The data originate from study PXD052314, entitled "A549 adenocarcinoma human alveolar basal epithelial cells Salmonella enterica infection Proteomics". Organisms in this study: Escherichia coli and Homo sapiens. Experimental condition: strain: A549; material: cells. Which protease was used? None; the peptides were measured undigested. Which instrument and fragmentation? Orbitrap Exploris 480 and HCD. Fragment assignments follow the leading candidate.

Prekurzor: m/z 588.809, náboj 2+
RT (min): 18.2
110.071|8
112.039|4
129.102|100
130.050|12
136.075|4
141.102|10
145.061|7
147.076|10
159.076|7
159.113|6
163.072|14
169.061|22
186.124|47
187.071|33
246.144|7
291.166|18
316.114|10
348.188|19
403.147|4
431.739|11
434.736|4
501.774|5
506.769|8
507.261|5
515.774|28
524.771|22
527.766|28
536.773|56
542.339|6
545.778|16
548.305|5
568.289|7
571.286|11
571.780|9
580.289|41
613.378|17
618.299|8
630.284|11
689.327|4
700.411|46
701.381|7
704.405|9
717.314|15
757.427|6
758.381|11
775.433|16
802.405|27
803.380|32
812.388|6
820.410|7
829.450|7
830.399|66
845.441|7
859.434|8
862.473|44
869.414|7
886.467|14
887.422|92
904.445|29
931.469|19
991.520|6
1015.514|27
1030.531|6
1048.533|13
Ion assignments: y1 147.076, y2 246.144, b5 618.299, b7 803.380, b8 931.469, b9 1030.531, b9++ 515.774, y1-NH3 130.050, b9-H2O++ 506.769, b9-NH3++ 507.261, p-NH3++ 580.289, imm Y 136.075
Rank 1: [+42.0106]-AYRGQGQKVQ (high, 90%)
Modified residues: acetylation on the N-terminus
Theoretical neutral mass: 1175.6047 Da
Bond coverage: 4 of 9
Protein match: Small nuclear ribonucleoprotein E (SNRPE, P62304)
Residues: 2-11
Taxon: Homo sapiens